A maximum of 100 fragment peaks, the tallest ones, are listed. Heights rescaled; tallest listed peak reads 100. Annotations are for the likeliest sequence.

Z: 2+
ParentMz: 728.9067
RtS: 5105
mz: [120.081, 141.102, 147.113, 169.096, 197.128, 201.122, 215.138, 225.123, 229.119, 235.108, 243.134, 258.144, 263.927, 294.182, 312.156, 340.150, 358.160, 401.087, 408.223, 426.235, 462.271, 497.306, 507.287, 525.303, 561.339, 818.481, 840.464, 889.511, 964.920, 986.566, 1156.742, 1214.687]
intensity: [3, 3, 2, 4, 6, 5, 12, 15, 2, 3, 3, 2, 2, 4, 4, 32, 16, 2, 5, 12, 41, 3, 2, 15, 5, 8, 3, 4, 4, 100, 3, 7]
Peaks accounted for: y1 +K = 147.113, y2 +F = 294.182, y4 +PA = 462.271, y5 +V = 561.339, y7 +SK(+42.01) = 818.481, y8 +A = 889.511, y9 +P = 986.566, y11 +DI = 1214.687, b2 +EI = 243.134, b3 +D = 358.160, b2-H2O = 225.123, b3-H2O = 340.150, a2 = 215.138, int PA-CO = 141.102, int PA = 169.096, int VP = 197.128, int ID-CO = 201.122, int ID = 229.119, int SK(+42.01) = 258.144, int PASK(+42.01) = 426.235, int PASK(+42.01)V = 525.303, imm. F = 120.081
Top hit: EIDIPASK(+42.01)VPAFK
ID confidence: 90%
Mods: acetylation on K8; Share of listed intensity explained: 90%; Bonds covered: 9 of 12; Organism: Staphylococcus aureus; Order not fixed by the main ion series: E1-I2, S7-K8, P10-A11

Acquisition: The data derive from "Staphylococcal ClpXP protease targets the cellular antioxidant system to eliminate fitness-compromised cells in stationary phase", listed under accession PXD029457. Taxonomy: Staphylococcus aureus. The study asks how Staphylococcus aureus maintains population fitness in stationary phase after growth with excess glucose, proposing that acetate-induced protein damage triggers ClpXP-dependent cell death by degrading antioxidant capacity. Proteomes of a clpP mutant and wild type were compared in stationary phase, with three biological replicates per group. The proteins had been digested by trypsin. Recorded on Orbitrap Fusion Lumos.